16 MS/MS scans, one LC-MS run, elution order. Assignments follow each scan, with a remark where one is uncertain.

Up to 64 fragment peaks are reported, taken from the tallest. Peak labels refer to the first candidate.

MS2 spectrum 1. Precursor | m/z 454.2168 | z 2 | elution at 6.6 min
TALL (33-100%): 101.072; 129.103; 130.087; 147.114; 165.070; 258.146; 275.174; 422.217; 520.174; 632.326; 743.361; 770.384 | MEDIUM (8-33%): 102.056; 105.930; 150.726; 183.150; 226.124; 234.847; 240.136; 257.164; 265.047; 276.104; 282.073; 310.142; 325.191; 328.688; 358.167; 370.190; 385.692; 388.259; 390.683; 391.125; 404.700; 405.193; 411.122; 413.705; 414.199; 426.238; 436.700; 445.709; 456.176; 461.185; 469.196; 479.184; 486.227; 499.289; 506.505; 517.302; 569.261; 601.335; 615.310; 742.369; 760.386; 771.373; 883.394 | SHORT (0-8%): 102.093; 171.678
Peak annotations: 101.072 Q immonium, 102.056 E immonium, 129.103 y1-18, 130.087 y1-17, 147.114 y1, 257.164 y2-18, 258.146 y2-17, 275.174 y2, 276.104 b2, 388.259 y3, 391.125 b3, 422.217 precursor-64(2+), 445.709 precursor-17(2+), 456.176 b4-64, 499.289 y4-18, 517.302 y4, 520.174 b4, 569.261 b5-64, 615.310 y5-17, 632.326 y5, 742.369 y6-18, 743.361 y6-17, 760.386 y6
Likeliest peptide: M[Oxidation]QDELQK
Estimated confidence: 98%
Other candidates: none in contention
Chemical formula: C36H62N10O15S
Calculated mass: 906.4117 Da
Source protein: Molecular chaperone Skp (C3Y92_03375, A0A4P6HIT8)

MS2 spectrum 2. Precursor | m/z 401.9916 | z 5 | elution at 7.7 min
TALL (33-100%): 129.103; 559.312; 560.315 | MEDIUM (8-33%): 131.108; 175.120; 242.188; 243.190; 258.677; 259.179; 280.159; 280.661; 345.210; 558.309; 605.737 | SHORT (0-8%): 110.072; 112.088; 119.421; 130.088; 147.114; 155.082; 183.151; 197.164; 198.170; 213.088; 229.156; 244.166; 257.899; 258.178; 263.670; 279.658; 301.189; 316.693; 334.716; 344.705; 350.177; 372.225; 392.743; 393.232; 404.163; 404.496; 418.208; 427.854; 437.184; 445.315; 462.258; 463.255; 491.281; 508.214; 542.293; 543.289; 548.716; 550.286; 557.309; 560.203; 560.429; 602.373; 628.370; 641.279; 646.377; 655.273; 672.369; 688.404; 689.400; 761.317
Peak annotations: nothing assigned
Likeliest peptide: none found

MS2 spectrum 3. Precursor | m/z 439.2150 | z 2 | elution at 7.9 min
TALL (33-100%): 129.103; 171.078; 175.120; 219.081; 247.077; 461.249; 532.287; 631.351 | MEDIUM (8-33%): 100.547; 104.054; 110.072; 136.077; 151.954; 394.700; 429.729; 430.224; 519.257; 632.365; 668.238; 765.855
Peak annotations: 104.054 M immonium, 175.120 y1, 219.081 a2, 247.077 b2, 461.249 y4, 532.287 y5, 631.351 y6
Likeliest peptide: DMVAGQTR
Estimated confidence: 85%
Other candidates: none in contention
Chemical formula: C34H60N12O13S
Calculated mass: 876.4124 Da
Source protein: Multidrug transporter subunit MdtA (C3Y92_15490, A0A4P6HP78)

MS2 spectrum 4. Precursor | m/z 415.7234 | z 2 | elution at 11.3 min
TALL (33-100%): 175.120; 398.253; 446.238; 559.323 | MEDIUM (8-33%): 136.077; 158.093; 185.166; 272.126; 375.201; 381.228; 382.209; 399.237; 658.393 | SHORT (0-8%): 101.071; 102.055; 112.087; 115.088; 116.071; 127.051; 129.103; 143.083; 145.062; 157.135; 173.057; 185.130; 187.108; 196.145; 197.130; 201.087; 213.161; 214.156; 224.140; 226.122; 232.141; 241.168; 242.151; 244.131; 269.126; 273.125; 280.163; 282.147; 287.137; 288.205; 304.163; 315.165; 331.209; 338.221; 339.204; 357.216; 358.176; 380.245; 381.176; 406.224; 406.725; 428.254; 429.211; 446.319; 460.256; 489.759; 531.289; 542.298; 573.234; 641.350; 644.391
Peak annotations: 102.055 E immonium, 112.087 R-17 immonium, 115.088 int. AA-28, 143.083 int. AA, 145.062 a2, 157.135 int. LA-28, 158.093 y1-17, 173.057 b2, 175.120 y1, 185.130 int. LA, 185.166 int. VL-28, 201.087 int. AE, 213.161 int. VL, 244.131 a3, 272.126 b3, 280.163 y5(2+), 287.137 y2-17, 304.163 y2, 358.176 y3-17, 375.201 y3, 429.211 y4-17, 446.238 y4, 542.298 y5-17, 559.323 y5, 658.393 y6
Likeliest peptide: GDVLAAER
Estimated confidence: 98%
Other candidates: none in contention
Chemical formula: C34H59N11O13
Calculated mass: 829.4294 Da
Source protein: Phosphoenolpyruvate synthase (C3Y92_12885, A0A4P6HLI7)

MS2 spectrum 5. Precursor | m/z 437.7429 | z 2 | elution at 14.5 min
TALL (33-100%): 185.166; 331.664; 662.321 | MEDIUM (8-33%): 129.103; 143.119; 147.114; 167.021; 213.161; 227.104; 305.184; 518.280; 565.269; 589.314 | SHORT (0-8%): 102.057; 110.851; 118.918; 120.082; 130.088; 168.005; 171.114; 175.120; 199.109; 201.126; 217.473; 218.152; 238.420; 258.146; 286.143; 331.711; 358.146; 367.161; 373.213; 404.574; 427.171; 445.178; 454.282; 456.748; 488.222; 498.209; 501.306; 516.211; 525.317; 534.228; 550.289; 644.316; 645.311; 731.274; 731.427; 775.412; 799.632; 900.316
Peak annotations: 102.057 E immonium, 129.103 y1-18, 130.088 y1-17, 147.114 y1, 185.166 a2, 199.109 int. PE-28, 201.126 y2-17, 213.161 b2, 218.152 y2, 227.104 int. PE, 305.184 y3, 331.664 y6(2+), 358.146 int. PEM, 445.178 int. PEMS, 565.269 y5, 644.316 y6-18, 662.321 y6, 775.412 y7
Likeliest peptide: VLPEMSAK
Estimated confidence: 95%
Other candidates: none in contention
Chemical formula: C38H67N9O12S
Calculated mass: 873.4630 Da
Source protein: Efflux RND transporter periplasmic adaptor subunit (C3Y92_13435, A0A4P6HPX9)

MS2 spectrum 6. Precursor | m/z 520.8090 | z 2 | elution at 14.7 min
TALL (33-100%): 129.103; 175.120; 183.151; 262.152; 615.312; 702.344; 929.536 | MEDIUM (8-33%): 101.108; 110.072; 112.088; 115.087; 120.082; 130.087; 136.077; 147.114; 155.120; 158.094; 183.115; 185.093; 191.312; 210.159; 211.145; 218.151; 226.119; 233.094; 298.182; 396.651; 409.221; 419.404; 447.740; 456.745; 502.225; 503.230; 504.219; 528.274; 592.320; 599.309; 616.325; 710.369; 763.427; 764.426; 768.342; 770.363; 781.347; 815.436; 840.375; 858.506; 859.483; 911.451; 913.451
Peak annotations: nothing assigned
Likeliest peptide: no peptide assigned

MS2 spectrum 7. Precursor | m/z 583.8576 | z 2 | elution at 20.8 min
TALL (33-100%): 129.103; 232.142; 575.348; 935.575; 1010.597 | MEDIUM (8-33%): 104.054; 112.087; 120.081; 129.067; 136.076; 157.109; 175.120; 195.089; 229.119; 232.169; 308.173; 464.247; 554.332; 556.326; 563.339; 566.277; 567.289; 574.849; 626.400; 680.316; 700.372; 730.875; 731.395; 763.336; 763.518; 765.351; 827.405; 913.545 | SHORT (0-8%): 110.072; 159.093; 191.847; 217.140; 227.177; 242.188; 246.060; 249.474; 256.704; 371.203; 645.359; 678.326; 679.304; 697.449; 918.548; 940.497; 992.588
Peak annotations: 112.087 R-17 immonium, 157.109 y1-18, 175.120 y1, 227.177 int. LI, 232.142 y2, 308.173 b3-17, 574.849 precursor-18(2+), 575.348 precursor-17(2+), 763.518 b7, 913.545 y9, 918.548 b9-17, 935.575 b9, 992.588 b10, 1010.597 y10
Likeliest peptide: RPALIVLGDGR
Estimated confidence: 80%
Other candidates: none in contention

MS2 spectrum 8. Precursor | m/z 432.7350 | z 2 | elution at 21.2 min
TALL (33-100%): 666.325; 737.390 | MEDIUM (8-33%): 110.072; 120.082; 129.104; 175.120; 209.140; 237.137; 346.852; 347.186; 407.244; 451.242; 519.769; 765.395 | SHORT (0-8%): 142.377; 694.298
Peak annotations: 120.082 F immonium, 175.120 y1, 666.325 y5, 765.395 y6
Likeliest peptide: VVENTFR
Estimated confidence: 70%
Other candidates: none in contention

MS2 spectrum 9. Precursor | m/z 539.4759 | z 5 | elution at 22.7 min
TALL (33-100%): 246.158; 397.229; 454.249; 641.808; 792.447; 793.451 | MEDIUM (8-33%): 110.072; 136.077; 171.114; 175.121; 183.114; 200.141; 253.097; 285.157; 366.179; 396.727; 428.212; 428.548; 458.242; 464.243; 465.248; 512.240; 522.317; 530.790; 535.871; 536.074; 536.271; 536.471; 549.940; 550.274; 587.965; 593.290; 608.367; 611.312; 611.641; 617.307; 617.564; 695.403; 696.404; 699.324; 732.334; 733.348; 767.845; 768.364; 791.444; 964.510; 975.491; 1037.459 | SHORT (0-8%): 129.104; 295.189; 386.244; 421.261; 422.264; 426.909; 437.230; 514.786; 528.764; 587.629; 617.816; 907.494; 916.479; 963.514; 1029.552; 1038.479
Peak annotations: 110.072 H immonium, 136.077 Y immonium, 175.121 y1, 200.141 a2, 246.158 y2, 253.097 int. HD, 366.179 b6-18(2+), 428.212 y11(3+), 428.548 y11(3+) M+1, 454.249 b4-17, 458.242 b8-18(2+), 464.243 y8(2+), 512.240 y13(3+), 514.786 b9-18(2+), 528.764 y9(2+), 535.871 precursor-18(5+), 536.074 precursor-17(5+), 536.271 precursor-17(5+) M+1, 536.471 precursor-17(5+) M+2, 549.940 y14(3+), 550.274 y14(3+) M+1, 587.629 y15(3+), 587.965 y15(3+) M+1, 593.290 y10(2+), 611.312 y16(3+), 611.641 y16(3+) M+1, 617.307 b5-17, 641.808 y11(2+), 699.324 y12(2+), 732.334 b6-17, 767.845 y13(2+), 1029.552 b9-17
Likeliest peptide: QVSRYDLAILHDPEEERPPSDAR
Estimated confidence: 90%
Other candidates: none in contention
Chemical formula: C115H181N35O40
Calculated mass: 2692.3205 Da
Source protein: RimK family alpha-L-glutamate ligase (C3Y92_10880, A0A4P6HR09)

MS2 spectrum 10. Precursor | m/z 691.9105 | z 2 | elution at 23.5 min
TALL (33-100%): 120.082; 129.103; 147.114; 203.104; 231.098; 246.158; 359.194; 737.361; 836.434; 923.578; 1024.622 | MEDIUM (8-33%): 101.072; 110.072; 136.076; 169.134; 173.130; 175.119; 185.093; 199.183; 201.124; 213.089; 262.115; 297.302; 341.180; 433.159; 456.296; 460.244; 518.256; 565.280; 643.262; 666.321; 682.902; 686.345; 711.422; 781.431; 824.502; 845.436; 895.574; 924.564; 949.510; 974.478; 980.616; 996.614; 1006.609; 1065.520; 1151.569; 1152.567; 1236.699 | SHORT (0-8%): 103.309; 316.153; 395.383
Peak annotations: 101.072 Q immonium, 129.103 y1-18, 147.114 y1, 341.180 y3-18, 359.194 y3, 460.244 y4, 682.902 precursor-18(2+), 711.422 b6, 824.502 b7, 895.574 a8, 923.578 b8, 1006.609 b9-18, 1024.622 b9, 1236.699 b11
Likeliest peptide: AQLRLEIVTPDK
Estimated confidence: 90%
Other candidates: none in contention
Chemical formula: C61H107N17O19
Calculated mass: 1381.7929 Da
Source protein: ATP synthase epsilon chain (atpC, A0A4P6HU83)
Probably mixed in: TESDIVATGFDAR (2+, m/z 691.34): 175.119 y1, 231.098 b2, 246.158 y2, 433.159 b4, 565.280 y5, 666.321 y6, 737.361 y7, 836.434 y8, 1151.569 y11

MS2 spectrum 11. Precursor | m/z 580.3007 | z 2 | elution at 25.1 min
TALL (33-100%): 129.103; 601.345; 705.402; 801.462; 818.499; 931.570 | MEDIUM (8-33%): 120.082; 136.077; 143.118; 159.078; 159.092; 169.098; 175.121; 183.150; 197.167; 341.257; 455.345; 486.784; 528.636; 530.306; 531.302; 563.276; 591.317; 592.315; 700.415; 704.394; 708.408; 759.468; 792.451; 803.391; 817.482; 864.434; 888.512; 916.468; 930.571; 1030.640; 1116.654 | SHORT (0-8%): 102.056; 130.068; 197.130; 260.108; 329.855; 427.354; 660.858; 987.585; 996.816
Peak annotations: 159.092 W immonium, 175.121 y1, 530.306 y5, 601.345 y6, 700.415 y7, 801.462 y8
Likeliest peptide: DGWTVAGGQLR
Estimated confidence: 95%
Other candidates: none in contention
Chemical formula: C50H78N16O16
Calculated mass: 1158.5782 Da
Source protein: histidine kinase (C3Y92_04730, A0A4P6HJF2)
Probably mixed in: KVLLLSSLER (2+, m/z 579.37): 341.257 b3, 591.317 y5, 704.394 y6, 817.482 y7, 930.571 y8

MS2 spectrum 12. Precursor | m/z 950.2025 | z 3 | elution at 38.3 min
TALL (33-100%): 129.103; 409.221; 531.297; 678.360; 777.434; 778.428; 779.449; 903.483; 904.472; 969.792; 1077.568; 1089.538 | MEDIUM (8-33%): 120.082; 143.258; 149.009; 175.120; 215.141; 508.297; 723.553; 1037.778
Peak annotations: nothing assigned
Likeliest peptide: no peptide assigned

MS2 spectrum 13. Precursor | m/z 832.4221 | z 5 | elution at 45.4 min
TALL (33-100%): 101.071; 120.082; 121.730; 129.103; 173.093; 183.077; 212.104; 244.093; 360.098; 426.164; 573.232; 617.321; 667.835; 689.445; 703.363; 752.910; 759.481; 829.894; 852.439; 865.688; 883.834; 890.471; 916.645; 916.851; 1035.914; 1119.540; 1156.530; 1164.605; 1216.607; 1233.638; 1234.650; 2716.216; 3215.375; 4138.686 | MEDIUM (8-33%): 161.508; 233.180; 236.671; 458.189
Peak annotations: nothing assigned
Likeliest peptide: unassigned

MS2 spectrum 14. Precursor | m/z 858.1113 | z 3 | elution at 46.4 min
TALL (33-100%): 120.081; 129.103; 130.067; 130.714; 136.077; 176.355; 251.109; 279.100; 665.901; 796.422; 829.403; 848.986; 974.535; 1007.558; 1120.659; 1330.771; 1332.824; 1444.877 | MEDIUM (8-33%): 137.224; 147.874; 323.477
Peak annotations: 120.081 F immonium, 129.103 y1-18, 136.077 Y immonium, 279.100 b2, 665.901 y12(2+), 1007.558 y9, 1330.771 y12
Likeliest peptide: YDLSFSTGAWNPLLTAFDVQAKK
Estimated confidence: 60%
Other candidates: none in contention

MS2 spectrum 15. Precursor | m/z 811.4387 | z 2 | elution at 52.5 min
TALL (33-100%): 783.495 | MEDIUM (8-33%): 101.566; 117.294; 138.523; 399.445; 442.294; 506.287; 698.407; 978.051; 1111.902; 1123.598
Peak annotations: 1123.598 y9
Likeliest peptide: IASNLEEVFISLMR
Estimated confidence: 60%
Other candidates: none in contention

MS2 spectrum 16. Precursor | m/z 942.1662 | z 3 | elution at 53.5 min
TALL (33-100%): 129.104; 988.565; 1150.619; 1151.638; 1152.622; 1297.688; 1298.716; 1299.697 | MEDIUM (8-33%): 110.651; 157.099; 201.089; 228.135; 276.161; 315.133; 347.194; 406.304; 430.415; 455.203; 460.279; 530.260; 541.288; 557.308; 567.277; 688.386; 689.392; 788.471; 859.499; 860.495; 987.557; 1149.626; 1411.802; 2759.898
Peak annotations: nothing assigned
Likeliest peptide: no reliable match

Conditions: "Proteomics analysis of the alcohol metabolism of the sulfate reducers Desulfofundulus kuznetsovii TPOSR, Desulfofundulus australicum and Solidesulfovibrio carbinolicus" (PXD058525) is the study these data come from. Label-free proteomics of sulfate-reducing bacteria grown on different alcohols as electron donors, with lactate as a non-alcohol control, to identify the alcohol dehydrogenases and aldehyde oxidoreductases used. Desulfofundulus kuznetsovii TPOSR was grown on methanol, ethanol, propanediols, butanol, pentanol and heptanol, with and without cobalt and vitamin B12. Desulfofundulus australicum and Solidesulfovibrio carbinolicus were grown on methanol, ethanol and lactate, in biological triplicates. Proteolysis was carried out with trypsin. Instrument and fragmentation method: Orbitrap Exploris 480, HCD.